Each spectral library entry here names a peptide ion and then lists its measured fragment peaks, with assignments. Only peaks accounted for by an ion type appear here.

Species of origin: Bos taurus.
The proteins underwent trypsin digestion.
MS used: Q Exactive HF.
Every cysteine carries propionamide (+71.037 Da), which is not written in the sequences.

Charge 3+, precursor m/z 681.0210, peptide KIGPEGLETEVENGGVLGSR
171.113 -- 152 (internal IG)
172.072 -- 106 (internal NG)
175.118 -- 290 (y1)
231.095 -- 138 (internal ET)
319.171 -- 474 (y3)
432.258 -- 748 (y4)
531.320 -- 160 (y5)
588.344 -- 330 (y6)
645.363 -- 677 (y7)
742.384 -- 199 (y8-NH3)
759.408 -- 999 (y8)
824.450 -- 320 (b8)
870.437 -- 153 (y9-H2O)
871.425 -- 258 (y9-NH3)
888.454 -- 703 (y9)
907.479 -- 260 (b9-H2O)
925.494 -- 139 (b9)
987.518 -- 254 (y10)
1036.534 -- 165 (b10-H2O)
1054.539 -- 705 (b10)
1153.600 -- 272 (b11)
1282.656 -- 212 (b12)
Posterior probability: 99%

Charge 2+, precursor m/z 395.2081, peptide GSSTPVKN
60.045 -- 255 (Imm-S)
70.066 -- 201 (Imm-P)
72.081 -- 242 (Imm-V)
74.061 -- 127 (Imm-T)
84.081 -- 524 (Imm-K-NH3)
87.056 -- 192 (Imm-N)
117.066 -- 475 (a2)
133.061 -- 421 (y1)
145.061 -- 520 (b2)
214.083 -- 201 (b3-H2O)
229.142 -- 489 (y4++)
261.156 -- 620 (y2)
270.661 -- 106 (y5-H2O++)
314.177 -- 103 (y6-H2O++)
315.129 -- 200 (b4-H2O)
325.223 -- 299 (internal PVK)
360.224 -- 105 (y3)
386.207 -- 84 (prec-H2O++)
440.249 -- 68 (y4-NH3)
457.277 -- 999 (y4)
558.323 -- 164 (y5)
645.353 -- 122 (y6)
Posterior probability: 99%

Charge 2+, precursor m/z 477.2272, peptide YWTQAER
74.061 -- 31 (Imm-T)
84.045 -- 140 (Imm-E-H2O)
101.071 -- 32 (Imm-Q)
102.055 -- 55 (Imm-E)
136.076 -- 833 (Imm-Y)
159.091 -- 194 (Imm-W)
173.092 -- 35 (internal AE-CO)
175.119 -- 234 (y1)
201.087 -- 60 (internal AE)
230.113 -- 34 (internal TQ)
293.650 -- 44 (y5-H2O++)
304.160 -- 36 (y2)
322.155 -- 478 (a2)
350.149 -- 178 (b2)
358.172 -- 45 (y3-NH3)
375.198 -- 131 (y3)
386.689 -- 27 (y6-H2O++)
387.185 -- 48 (y6-NH3++)
468.222 -- 35 (prec-H2O++)
485.247 -- 31 (y4-H2O)
503.257 -- 172 (y4)
604.303 -- 999 (y5)
790.381 -- 126 (y6)
Posterior probability: 99%

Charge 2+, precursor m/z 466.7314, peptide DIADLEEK
84.045 -- 64 (Imm-E-H2O)
84.081 -- 114 (Imm-K-NH3)
86.097 -- 674 (Imm-L/I)
88.040 -- 45 (a1)
102.055 -- 60 (Imm-E)
129.102 -- 147 (y1-H2O)
130.086 -- 68 (y1-NH3)
147.112 -- 122 (y1)
201.123 -- 999 (a2)
211.106 -- 52 (b2-H2O)
229.117 -- 131 (b2)
258.144 -- 61 (y2-H2O)
276.155 -- 82 (y2)
300.155 -- 34 (b3)
387.186 -- 31 (y3-H2O)
518.280 -- 85 (y4)
633.310 -- 44 (y5)
704.344 -- 198 (y6)
Posterior probability: 98%

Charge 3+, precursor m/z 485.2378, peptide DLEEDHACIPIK
102.055 -- 23 (Imm-E)
110.071 -- 58 (Imm-H)
129.102 -- 92 (y1-H2O)
130.086 -- 120 (y1-NH3)
147.113 -- 190 (y1)
183.149 -- 63 (internal IP-CO)
201.123 -- 999 (a2)
211.108 -- 17 (b2-H2O)
211.145 -- 38 (internal IP)
229.118 -- 98 (b2)
253.091 -- 21 (internal DH)
260.197 -- 34 (y2)
357.249 -- 249 (y3)
426.741 -- 78 (y7++)
470.335 -- 16 (y4)
496.234 -- 18 (internal HACI)
511.178 -- 19 (internal EEDH)
539.772 -- 55 (y9-H2O++)
548.775 -- 56 (y9++)
604.292 -- 221 (y10-H2O++)
613.297 -- 171 (y10++)
644.382 -- 50 (y5)
715.418 -- 81 (y6)
852.480 -- 21 (y7)
967.503 -- 13 (y8)
Posterior probability: 99%